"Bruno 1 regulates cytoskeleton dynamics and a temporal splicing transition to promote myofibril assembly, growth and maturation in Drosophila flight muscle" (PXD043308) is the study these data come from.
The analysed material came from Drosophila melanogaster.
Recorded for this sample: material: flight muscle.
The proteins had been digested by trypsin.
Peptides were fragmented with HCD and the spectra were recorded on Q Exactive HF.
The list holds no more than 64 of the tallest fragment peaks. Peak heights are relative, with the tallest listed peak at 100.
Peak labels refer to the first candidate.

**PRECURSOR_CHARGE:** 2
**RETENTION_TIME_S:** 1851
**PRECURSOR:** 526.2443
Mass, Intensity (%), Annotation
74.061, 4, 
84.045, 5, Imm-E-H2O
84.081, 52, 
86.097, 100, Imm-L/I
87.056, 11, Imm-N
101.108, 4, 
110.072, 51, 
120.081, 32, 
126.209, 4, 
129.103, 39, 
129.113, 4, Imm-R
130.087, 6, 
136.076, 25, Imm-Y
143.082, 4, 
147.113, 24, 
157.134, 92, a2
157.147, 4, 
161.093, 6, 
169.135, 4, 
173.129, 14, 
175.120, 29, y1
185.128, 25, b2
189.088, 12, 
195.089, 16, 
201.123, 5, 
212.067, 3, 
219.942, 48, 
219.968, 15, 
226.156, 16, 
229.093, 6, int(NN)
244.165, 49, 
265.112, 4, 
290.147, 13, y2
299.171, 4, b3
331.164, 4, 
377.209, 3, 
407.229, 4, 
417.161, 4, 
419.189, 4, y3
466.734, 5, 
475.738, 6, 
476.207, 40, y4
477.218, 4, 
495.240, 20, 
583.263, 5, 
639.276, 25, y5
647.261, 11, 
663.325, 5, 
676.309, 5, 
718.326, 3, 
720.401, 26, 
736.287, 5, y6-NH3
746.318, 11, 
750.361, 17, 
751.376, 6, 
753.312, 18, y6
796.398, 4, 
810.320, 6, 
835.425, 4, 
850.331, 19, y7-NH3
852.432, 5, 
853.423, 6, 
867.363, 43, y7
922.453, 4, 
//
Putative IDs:
1. AINNYGEDR - confident, 99%
Formula: C43H66N14O17 | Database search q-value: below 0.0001 | Observed mass: 1050.474 Da